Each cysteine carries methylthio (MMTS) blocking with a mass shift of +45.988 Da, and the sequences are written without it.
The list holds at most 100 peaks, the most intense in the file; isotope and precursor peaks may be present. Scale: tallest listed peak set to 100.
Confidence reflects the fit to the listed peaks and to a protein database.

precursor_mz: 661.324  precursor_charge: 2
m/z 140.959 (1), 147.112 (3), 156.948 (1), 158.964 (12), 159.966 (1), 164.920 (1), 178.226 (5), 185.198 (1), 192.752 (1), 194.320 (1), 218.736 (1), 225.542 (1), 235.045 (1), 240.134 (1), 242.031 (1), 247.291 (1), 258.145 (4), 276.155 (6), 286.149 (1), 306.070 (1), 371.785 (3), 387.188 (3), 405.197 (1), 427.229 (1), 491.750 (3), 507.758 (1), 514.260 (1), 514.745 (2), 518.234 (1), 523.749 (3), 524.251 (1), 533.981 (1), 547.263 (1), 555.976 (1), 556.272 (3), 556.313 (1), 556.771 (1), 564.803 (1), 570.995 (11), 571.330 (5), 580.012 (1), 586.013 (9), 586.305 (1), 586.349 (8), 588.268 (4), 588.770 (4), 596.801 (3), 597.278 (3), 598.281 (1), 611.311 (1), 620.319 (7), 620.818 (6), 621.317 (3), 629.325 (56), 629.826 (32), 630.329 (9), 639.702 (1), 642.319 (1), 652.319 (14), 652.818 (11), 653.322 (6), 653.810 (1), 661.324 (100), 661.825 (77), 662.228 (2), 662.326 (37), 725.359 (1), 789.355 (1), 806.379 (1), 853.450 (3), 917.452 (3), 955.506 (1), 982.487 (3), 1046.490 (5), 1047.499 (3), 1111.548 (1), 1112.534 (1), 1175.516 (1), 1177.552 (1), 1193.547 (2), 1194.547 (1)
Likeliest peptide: ERVEQM(+15.99)KEEK
Estimated confidence: high
Mods: oxidation on M6 | Share of listed intensity explained: 78% | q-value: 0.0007 | Protein match: Inner centromere protein (Incenp, Q9WU62) | Residues: 561-570 | Taxon: Mus musculus | Neutral mass: 1320.633 Da
Ions assigned: 661.324 is prec^2, 661.825 is prec^2 13C, 629.325 is prec-CH4SO^2, 662.326 is prec^2 13C2, 629.826 is prec-CH4SO^2 13C, 652.319 is prec-H2O^2, 652.818 is prec-H2O^2 13C, 630.329 is prec-CH4SO^2 13C2, 276.155 is y2, 653.322 is prec-H2O^2 13C2, 1046.490 is b8, 588.268 is b9^2, 588.770 is b9^2 13C, 258.145 is y2-H2O, 853.450 is b7-CH4SO, 917.452 is b7, 387.188 is y3-H2O, 596.801 is y9^2, 523.749 is b8^2, 1047.499 is b8 13C, 982.487 is b8-CH4SO, 147.112 is y1, 514.745 is b8-H2O^2, 789.355 is b6, 524.251 is b8^2 13C, 514.260 is b4, 642.319 is b5, 286.149 is b2, 725.359 is b6-CH4SO, 405.197 is y3, 564.803 is y9-CH4SO^2

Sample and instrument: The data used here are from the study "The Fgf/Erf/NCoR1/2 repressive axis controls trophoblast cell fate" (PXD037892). Sample origin: Mus musculus. Sample conditions: strain: TSGFP trophoblast stem cell line; material: trophoblast stem cells; genotype: Tbl1x-3xFlag overexpression; treatment: PD0325901; dose: 3 µM; extract: anti-FLAG co-immunoprecipitation of nuclear extract, on-bead digest; method: Orbitrap Fusion Lumos. Proteolytic enzyme: trypsin. MS2 fragmentation method: HCD.